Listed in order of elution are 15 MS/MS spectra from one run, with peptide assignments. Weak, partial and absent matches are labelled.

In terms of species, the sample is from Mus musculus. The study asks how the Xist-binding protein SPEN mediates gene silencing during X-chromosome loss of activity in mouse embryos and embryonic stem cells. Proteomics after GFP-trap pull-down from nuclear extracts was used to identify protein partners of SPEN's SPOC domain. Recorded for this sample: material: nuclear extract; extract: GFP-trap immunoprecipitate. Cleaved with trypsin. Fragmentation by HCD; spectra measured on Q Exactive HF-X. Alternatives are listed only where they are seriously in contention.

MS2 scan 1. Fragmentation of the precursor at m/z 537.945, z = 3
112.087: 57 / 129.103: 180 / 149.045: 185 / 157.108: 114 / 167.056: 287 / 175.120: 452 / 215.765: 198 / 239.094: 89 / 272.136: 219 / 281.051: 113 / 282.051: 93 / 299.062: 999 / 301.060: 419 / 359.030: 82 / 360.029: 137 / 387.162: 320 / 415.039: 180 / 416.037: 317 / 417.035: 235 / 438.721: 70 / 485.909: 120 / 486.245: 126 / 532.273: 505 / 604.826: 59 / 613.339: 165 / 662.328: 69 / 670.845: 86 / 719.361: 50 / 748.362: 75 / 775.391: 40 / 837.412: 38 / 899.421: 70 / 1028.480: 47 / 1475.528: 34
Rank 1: not identified

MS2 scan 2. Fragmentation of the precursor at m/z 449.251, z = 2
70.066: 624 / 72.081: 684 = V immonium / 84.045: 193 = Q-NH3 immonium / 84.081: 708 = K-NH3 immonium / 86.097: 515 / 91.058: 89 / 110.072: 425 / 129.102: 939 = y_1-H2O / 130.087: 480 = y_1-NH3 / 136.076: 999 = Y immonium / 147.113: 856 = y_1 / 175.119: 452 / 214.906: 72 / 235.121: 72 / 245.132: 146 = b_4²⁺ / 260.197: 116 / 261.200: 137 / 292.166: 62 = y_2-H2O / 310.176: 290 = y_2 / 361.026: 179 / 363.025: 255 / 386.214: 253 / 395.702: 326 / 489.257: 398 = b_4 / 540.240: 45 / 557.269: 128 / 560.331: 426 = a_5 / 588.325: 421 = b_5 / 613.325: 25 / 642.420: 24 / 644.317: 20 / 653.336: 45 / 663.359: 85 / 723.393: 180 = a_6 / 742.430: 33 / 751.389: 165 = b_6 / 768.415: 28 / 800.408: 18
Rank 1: RGFQVYK
Confidence: low
Runners-up: none

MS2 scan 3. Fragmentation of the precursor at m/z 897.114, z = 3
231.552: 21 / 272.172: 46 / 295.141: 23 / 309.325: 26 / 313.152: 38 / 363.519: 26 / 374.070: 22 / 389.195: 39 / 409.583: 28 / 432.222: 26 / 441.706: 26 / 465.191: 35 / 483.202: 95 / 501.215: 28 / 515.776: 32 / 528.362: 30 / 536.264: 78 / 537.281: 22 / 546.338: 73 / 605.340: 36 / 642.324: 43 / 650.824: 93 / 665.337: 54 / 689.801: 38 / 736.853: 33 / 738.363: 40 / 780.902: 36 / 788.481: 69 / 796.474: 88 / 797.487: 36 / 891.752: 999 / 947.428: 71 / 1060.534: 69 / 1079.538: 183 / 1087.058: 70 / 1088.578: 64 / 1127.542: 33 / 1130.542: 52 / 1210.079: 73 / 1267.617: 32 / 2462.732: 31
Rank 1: unknown

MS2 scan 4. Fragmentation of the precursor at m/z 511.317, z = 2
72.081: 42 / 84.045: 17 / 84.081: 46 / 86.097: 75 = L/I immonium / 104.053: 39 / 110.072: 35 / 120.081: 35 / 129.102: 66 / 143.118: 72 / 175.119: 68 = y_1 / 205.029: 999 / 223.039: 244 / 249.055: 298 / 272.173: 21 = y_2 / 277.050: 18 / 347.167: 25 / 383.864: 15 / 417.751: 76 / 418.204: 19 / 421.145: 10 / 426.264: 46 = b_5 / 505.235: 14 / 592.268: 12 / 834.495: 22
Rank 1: LAAGLPRAPR
Confidence: low
Runners-up: none

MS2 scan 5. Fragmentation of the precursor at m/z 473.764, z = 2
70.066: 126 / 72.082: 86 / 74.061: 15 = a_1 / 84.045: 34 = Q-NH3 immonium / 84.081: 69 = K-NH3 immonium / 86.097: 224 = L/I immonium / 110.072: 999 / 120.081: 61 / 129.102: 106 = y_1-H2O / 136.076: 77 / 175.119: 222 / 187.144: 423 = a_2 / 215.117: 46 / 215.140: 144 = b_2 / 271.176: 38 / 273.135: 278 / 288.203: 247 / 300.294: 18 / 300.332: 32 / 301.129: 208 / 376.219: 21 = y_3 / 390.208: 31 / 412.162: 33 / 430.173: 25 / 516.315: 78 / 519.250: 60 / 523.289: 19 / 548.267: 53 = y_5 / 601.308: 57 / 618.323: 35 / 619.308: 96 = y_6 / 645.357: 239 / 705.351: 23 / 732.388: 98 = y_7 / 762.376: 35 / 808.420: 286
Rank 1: TLLAGDTQK
Confidence: high
Runners-up: none
Probable second peptide in the scan: HYEVEIR, charge 2, m/z 473.24; its peaks: y_1 175.119; y_2 288.203; b_2 301.129; b_3 430.173; y_4 516.315; y_5 645.357; y_6 808.420

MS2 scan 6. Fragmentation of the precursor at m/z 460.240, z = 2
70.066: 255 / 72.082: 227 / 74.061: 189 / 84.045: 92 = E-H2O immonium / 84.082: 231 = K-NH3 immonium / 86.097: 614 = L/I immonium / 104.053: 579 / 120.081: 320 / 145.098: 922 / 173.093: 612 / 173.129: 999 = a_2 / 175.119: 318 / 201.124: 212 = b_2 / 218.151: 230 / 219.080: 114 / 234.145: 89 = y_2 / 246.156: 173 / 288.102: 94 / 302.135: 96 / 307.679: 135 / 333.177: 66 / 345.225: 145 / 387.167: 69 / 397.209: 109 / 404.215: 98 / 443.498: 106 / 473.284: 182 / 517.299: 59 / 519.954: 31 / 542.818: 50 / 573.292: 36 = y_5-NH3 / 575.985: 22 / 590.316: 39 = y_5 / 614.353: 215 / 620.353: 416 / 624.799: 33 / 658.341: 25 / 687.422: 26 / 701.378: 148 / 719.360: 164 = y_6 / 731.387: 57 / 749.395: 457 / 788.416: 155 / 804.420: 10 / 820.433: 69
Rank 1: SLEQDLSK
Confidence: very low
Runners-up: none
Probable second peptide in the scan: MSSPLADAK, charge 2, m/z 460.23; its peaks: y_2 218.151; b_2 219.080; y_3 333.177; y_4 404.215; y_5 517.299; y_6 614.353; y_7 701.378; y_8 788.416

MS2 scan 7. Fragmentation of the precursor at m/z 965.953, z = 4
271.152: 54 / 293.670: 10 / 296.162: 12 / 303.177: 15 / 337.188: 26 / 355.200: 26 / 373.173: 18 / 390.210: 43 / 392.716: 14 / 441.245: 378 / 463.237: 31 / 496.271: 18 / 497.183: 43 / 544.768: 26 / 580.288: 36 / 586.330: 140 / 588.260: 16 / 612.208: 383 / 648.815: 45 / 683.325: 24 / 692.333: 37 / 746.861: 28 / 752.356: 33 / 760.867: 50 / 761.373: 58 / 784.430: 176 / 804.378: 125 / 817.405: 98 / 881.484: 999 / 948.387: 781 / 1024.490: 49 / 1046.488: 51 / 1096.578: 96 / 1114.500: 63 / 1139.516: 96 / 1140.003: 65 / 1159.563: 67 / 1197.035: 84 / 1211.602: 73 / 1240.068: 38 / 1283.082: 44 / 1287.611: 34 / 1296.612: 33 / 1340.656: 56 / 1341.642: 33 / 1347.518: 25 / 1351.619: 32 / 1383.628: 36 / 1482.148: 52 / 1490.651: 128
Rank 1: unidentified

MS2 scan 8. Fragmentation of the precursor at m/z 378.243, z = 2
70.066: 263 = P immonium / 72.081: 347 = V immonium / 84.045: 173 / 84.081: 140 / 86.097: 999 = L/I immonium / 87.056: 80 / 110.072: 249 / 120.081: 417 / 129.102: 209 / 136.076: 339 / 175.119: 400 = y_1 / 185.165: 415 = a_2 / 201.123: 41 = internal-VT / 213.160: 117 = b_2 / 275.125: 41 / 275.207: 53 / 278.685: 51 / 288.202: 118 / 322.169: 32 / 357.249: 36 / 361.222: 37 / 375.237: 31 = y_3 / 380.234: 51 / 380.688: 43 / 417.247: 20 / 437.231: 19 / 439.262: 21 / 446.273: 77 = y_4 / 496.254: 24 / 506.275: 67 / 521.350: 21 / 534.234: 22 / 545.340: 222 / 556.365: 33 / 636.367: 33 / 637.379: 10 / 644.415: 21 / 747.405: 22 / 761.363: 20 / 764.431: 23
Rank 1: LVPAVTR
Confidence: very low
Runners-up: none

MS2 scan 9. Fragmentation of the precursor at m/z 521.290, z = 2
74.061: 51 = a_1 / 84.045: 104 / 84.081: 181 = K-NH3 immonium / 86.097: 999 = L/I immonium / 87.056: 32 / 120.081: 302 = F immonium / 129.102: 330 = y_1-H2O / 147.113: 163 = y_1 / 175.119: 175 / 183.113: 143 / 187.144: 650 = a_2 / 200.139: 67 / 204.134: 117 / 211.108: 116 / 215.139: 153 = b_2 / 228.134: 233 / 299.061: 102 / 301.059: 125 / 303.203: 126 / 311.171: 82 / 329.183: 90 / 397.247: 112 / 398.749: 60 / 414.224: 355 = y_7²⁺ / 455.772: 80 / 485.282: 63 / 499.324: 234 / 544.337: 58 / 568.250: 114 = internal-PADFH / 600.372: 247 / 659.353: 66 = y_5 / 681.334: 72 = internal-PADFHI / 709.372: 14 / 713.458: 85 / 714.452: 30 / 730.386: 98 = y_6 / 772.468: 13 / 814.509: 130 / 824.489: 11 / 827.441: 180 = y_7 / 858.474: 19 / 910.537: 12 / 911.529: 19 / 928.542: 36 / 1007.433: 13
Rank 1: TLPADFHIK
Confidence: moderate
Runners-up: none
Probable second peptide in the scan: LNTITPVVGK, charge 2, m/z 521.32; its peaks: y_2 204.134; b_2 228.134; y_3 303.203; b_3 329.183; y_5 499.324; y_6 600.372; y_7 713.458; y_9 928.542

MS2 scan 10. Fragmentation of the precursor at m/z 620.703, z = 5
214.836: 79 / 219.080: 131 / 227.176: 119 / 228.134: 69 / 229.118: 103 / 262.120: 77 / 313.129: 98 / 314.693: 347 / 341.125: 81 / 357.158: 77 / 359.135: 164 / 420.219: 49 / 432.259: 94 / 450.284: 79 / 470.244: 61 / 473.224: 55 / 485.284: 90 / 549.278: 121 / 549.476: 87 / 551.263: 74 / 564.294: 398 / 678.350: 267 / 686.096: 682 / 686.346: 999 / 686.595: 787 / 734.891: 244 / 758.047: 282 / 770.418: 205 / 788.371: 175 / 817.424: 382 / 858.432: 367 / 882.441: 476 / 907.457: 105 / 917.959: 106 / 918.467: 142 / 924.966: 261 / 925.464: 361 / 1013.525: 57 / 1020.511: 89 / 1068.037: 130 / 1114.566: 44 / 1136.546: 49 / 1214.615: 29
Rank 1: not identified

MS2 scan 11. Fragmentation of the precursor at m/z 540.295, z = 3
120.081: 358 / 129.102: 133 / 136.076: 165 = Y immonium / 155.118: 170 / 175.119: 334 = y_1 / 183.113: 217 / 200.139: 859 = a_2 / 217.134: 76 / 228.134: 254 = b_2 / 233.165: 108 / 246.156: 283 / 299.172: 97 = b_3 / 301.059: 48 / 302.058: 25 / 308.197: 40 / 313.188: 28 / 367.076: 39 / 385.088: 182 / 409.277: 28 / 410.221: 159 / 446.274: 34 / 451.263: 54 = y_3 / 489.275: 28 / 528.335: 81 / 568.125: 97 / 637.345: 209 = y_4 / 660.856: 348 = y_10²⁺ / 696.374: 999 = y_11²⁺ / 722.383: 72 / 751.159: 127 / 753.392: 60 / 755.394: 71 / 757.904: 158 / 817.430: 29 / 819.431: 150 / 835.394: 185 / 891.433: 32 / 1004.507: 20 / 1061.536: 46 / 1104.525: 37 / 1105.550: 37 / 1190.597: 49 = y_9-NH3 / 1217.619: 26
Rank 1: NLALEGLRDWYIR
Confidence: high
Runners-up: none

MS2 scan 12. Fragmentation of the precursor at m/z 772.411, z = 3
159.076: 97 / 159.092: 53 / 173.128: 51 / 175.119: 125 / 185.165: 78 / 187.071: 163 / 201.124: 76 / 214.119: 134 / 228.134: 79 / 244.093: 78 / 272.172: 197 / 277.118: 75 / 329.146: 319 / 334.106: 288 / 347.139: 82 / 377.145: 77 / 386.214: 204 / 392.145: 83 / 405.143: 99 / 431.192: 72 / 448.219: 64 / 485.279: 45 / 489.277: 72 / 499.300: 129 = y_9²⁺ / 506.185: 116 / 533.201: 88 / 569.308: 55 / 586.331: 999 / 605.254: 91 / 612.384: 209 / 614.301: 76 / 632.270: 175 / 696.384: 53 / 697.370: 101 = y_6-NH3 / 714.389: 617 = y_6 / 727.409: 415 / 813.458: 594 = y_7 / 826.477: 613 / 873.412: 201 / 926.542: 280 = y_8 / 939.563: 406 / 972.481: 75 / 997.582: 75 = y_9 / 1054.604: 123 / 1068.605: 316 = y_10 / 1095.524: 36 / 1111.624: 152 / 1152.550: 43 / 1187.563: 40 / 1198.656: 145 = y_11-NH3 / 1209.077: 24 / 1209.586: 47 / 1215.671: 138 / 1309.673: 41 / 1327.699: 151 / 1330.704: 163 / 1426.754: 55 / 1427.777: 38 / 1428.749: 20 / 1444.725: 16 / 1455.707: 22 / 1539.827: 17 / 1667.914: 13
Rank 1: ETPFVPIGMAGFAAIVAYGLYK
Confidence: high
Runners-up: none

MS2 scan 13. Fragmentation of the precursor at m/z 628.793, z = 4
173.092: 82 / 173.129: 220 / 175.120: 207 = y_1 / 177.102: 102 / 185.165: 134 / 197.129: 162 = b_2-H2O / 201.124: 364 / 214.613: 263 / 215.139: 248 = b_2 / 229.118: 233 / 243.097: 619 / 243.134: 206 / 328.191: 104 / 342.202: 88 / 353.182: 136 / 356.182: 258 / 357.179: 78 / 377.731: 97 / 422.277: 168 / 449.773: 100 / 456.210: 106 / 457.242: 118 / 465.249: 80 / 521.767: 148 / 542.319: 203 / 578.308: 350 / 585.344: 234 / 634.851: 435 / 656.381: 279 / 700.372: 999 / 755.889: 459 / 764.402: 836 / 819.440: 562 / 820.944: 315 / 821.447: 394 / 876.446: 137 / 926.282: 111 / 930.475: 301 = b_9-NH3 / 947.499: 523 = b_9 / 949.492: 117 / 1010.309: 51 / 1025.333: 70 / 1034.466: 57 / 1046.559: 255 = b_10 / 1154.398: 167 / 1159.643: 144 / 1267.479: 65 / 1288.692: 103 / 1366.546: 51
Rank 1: ITAGQAYIEVEYDYEYDAKDR
Confidence: very low
Runners-up: none

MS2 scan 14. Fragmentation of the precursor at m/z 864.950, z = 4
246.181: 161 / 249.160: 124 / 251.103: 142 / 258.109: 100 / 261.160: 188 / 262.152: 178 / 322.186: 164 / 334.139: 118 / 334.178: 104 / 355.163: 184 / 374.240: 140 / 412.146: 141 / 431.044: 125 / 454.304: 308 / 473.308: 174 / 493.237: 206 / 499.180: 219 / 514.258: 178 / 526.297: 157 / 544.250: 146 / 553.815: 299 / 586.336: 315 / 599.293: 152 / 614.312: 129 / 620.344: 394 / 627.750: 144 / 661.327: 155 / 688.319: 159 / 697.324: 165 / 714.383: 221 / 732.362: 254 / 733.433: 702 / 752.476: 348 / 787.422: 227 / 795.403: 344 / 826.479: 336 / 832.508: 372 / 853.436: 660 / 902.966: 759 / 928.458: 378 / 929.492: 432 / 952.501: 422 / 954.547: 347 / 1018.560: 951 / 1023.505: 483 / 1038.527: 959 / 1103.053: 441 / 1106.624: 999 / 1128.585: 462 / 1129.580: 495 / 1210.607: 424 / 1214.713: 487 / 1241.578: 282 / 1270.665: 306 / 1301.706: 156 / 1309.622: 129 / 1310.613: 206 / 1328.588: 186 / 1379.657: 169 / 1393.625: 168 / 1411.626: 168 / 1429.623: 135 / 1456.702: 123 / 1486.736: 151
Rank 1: no reliable match
Part of the spectrum fits: TTEQDLKDYFSTFGEVLM(ox)VQVK, charge 3, m/z 865.43; its peaks: y_2 246.181; y_3 374.240; y_4 473.308; y_5 620.344; b_6 688.319; y_6 733.433; y_9 1018.560

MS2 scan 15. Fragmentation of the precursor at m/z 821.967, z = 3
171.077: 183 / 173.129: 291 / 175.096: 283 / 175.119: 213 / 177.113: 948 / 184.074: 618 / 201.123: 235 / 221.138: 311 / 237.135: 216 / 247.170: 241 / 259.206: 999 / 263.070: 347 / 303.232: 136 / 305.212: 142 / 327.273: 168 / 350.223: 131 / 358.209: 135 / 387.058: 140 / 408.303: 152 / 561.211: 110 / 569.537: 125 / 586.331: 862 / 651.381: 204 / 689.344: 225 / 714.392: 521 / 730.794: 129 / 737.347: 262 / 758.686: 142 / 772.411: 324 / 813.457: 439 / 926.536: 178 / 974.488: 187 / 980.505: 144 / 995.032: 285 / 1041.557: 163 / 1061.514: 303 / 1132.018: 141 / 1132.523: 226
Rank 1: unknown